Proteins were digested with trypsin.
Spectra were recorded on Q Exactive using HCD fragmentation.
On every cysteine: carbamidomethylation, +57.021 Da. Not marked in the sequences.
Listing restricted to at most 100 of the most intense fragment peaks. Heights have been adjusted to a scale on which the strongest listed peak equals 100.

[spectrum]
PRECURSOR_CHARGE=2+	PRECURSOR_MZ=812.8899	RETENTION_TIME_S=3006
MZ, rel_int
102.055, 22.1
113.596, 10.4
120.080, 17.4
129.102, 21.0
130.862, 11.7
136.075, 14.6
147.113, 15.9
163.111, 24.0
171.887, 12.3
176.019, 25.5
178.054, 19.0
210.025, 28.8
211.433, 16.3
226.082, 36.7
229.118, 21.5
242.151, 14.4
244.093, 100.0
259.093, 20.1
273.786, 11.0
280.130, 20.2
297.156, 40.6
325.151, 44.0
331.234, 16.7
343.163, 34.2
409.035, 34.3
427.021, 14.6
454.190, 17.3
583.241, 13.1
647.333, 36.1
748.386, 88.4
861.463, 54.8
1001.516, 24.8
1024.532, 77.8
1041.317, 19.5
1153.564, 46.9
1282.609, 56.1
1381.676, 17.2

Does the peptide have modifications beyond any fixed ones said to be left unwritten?
No, none.

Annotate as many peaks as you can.
a1 at 102.055 | y1-H2O at 129.102 | immonium Y at 136.075 | y1 at 147.113 | b2-H2O at 226.082 | VE internal at 229.118 | b2 at 244.093 | EE internal at 259.093 | b3-H2O at 325.151 | y3 at 331.234 | b3 at 343.163 | b4-H2O at 454.190 | b5-H2O at 583.241 | y6 at 647.333 | y7 at 748.386 | y8 at 861.463 | y9 at 1024.532 | y10 at 1153.564 | y11 at 1282.609 | y12 at 1381.676

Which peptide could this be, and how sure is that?
ENVEEYLTSNDALK (99%)